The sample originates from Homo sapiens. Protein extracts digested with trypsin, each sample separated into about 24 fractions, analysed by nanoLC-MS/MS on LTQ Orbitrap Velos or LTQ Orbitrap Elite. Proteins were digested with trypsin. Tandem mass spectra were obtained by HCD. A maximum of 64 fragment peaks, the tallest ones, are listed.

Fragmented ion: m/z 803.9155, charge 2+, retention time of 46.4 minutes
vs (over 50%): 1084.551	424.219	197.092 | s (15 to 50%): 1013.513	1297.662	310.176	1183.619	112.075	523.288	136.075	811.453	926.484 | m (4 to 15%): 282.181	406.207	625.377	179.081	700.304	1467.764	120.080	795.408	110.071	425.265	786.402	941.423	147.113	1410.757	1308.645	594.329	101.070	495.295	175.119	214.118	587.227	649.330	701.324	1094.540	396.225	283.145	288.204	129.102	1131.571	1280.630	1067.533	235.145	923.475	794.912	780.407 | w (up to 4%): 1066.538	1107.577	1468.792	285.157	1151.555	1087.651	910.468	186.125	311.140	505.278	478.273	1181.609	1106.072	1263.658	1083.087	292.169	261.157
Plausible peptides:
1) [+42.0106]-PGINVASDWSIHLR, firm, 99%
Theoretical neutral mass: 1605.8263 Da
Precursor error: -6.2 ppm
Explained intensity: 79%
Protein match: Neutral alpha-glucosidase AB (GANAB, Q14697)
Location: 931-944
Protein's organism: Homo sapiens
Labelled peaks:
H immonium: 110.07
a1: 112.08
y1: 175.12
b2-18: 179.08
int(NV-28): 186.13
b2: 197.09
int(NV): 214.12
a3: 282.18
int(GIN): 285.16
y2: 288.20
b3-18: 292.17
b3: 310.18
a4: 396.23
b4-18: 406.21
b4: 424.22
y3: 425.27
a5: 495.30
b5-18: 505.28
b5: 523.29
b6: 594.33
y5: 625.38
y11^2+: 649.33
p-18^2+: 794.91
p-17^2+: 795.41
y6: 811.45
y7: 926.48
y8: 1013.51
y9-18: 1066.54
y9-17: 1067.53
y9: 1084.55
y10: 1183.62
y11-17: 1280.63
y11: 1297.66
y12: 1410.76
y13: 1467.76